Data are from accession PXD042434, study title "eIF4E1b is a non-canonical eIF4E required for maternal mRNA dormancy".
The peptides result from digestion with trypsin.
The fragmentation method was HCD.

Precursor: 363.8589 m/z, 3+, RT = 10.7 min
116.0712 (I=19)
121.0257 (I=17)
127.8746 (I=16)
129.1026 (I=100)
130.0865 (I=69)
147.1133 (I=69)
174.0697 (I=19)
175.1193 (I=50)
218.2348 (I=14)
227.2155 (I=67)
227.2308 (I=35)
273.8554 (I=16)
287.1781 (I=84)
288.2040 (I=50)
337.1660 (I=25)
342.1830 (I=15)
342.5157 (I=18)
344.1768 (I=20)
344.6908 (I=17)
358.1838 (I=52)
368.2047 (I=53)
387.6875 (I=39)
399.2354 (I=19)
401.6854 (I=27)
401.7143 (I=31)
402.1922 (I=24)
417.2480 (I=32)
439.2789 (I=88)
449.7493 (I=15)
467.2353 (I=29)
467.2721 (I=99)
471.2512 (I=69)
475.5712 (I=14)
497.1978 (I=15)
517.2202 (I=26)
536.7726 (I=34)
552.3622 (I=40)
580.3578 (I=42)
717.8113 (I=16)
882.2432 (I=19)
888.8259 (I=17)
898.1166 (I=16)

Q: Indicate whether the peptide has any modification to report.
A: No modification to report.

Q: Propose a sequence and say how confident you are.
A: MRNDRELR
How sure: confident, 98%
Not ruled out: none close

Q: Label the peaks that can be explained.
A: y1 175.1193, y4²⁺ 287.1781, y2 288.2040, b5²⁺ 337.1660, y5²⁺ 344.6908, p-NH3³⁺ 358.1838, y3-H2O 399.2354, b6²⁺ 401.6854, y6²⁺ 401.7143, b3 402.1922, y3 417.2480, y7-NH3²⁺ 471.2512, b4 517.2202

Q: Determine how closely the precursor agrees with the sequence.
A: The mass error is +3.6 ppm, as the calculated m/z is 363.8576.